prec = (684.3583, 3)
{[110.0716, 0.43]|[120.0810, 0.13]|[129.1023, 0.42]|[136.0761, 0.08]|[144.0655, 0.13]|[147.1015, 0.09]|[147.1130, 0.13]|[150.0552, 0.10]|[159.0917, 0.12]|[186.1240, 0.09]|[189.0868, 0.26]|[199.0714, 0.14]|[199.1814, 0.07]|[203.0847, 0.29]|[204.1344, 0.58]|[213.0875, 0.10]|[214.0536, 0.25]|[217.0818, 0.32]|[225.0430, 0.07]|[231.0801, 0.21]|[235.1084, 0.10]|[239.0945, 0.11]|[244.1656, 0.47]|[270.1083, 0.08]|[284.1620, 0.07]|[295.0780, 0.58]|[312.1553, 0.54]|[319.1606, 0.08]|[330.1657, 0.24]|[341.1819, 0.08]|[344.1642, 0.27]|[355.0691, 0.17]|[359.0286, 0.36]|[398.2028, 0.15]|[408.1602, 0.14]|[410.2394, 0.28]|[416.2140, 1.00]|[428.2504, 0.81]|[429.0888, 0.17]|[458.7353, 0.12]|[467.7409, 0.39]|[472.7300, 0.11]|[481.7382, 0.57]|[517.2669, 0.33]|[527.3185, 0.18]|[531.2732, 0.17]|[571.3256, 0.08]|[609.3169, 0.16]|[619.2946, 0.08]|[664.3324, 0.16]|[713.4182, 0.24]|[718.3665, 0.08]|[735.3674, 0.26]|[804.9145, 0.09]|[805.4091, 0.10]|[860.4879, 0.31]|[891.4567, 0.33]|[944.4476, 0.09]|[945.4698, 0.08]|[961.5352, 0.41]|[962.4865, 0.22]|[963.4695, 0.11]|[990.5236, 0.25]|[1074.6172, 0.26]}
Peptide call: DTLIGHTSHVVGVAFTPDGK (prob. 0.99)
Error: +2.3 ppm
Explained intensity: 48%
Bond coverage: 14 of 19
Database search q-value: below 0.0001
What each peak is: y_1 at 147.1130; y_2 at 204.1344; y_3 at 319.1606; y_4 at 416.2140; y_5 at 517.2669; y_6 at 664.3324; y_7 at 735.3674; y_9 at 891.4567; y_10 at 990.5236; y_16 2+ at 804.9145; b_2 at 217.0818; b_3 at 330.1657; b_9 2+ at 481.7382; b_10 2+ at 531.2732; b_12 2+ at 609.3169; y_1-H2O at 129.1023; y_2-H2O at 186.1240; y_4-H2O at 398.2028; b_2-H2O at 199.0714; b_3-H2O at 312.1553; b_9-H2O 2+ at 472.7300; a_2 at 189.0868; internal-PD at 213.0875; internal-PDG at 270.1083; H immonium at 110.0716; F immonium at 120.0810; y_16 2+ 13C at 805.4091
Apparently also in the isolation window: M[+15.9949]M[+15.9949]LTFSVVPSPK (2+, m/z 684.85): y_2 at 244.1656; b_2 at 295.0780; b_3 at 408.1602; y_4 at 428.2504; y_5 at 527.3185; y_7 at 713.4182; y_8 at 860.4879; y_9 at 961.5352; y_10 at 1074.6172

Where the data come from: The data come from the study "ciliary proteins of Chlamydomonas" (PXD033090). The sample was obtained from Chlamydomonas reinhardtii. The proteins had been digested by trypsin. MS/MS on Q Exactive HF, fragmentation by HCD.